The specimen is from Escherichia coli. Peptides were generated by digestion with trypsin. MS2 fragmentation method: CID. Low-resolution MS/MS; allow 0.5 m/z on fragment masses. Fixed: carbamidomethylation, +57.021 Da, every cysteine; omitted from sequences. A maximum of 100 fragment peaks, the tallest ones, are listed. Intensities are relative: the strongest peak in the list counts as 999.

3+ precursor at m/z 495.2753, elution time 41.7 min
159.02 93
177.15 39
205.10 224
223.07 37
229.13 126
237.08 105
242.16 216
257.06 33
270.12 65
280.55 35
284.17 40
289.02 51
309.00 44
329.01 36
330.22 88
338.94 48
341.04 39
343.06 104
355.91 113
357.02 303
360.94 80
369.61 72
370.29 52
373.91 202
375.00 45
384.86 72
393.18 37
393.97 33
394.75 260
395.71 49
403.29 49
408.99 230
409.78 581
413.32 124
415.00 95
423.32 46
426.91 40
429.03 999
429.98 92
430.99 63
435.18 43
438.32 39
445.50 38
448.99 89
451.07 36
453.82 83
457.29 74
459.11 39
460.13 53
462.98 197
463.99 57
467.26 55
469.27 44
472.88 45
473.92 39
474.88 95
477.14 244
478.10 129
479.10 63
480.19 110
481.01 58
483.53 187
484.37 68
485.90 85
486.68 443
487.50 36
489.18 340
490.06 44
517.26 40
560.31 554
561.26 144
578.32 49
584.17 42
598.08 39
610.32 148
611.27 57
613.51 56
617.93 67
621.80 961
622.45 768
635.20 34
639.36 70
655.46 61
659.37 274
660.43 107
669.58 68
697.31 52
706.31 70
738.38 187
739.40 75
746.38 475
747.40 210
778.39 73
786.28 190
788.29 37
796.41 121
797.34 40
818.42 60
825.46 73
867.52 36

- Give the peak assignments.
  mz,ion
489.18,y4
560.31,y5 +A
659.37,y6 +V
330.22,y6²⁺
746.38,y7 +S
373.91,y7²⁺
621.80,y12²⁺
242.16,b2 +LK
639.36,b6
738.38,b7 +V
825.46,b8 +S
413.32,b8²⁺
462.98,b9²⁺ +V
453.82,b9-H2O²⁺
490.06,y4 M+1
561.26,y5 M+1
660.43,y6 M+1
739.40,b7 M+1
747.40,y7 M+1

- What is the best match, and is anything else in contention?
  LKPGDQVSVADLNK - 0.99

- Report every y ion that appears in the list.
  y4, y5, y6, y7 and y12.

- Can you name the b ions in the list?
  b2, b6, b7, b8 and b9.

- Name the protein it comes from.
  D-alanyl-D-alanine carboxypeptidase DacC (dacC, P08506), residues 113 to 126.

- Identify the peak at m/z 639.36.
  Ion: b6. m/z: 639.36. Corresponds to the first 6 residues (LKPGDQ), charge 1+.